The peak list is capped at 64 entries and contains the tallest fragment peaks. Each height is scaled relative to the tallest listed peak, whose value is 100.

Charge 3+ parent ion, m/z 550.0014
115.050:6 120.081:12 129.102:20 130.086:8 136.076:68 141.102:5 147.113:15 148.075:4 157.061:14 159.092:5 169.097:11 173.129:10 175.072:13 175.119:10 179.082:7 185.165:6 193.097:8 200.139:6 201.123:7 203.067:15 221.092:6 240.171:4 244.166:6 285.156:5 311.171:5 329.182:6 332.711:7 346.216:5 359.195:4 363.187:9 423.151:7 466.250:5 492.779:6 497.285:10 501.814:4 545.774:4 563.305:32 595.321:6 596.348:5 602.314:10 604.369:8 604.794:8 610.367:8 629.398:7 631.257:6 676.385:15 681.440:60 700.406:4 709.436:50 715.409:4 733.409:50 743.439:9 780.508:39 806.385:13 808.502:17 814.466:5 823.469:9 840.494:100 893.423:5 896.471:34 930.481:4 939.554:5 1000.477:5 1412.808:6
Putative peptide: RKPDLVVPNGLNVVK - near certain, 99%
Error: -0.5 ppm
Backbone bonds with an ion: 8 of 14
Taxon: Nematostella vectensis
Precursor neutral mass: 1646.982 Da
Fragment matches:
840.49,y8
681.44,a6
709.44,b6
780.51,a7
129.10,y1-H2O
808.50,b7
147.11,y1
497.29,b4
173.13,y3 2+
743.44,y7
823.47,y8-NH3
130.09,y1-NH3
610.37,b5
629.40,y6
595.32,int(PNGLNV)
285.16,int(NGL)
311.17,int(VPN)
346.22,b6-H2O 2+
939.55,y9

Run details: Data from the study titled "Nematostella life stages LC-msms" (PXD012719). The sample was taken from Nematostella vectensis. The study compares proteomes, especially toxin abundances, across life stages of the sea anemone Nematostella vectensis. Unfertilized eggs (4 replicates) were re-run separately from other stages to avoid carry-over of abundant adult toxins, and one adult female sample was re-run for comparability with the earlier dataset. Peptides were produced with trypsin as the protease. Measured on Q Exactive. Charge deconvolution was applied to those fragments whose charge was readable.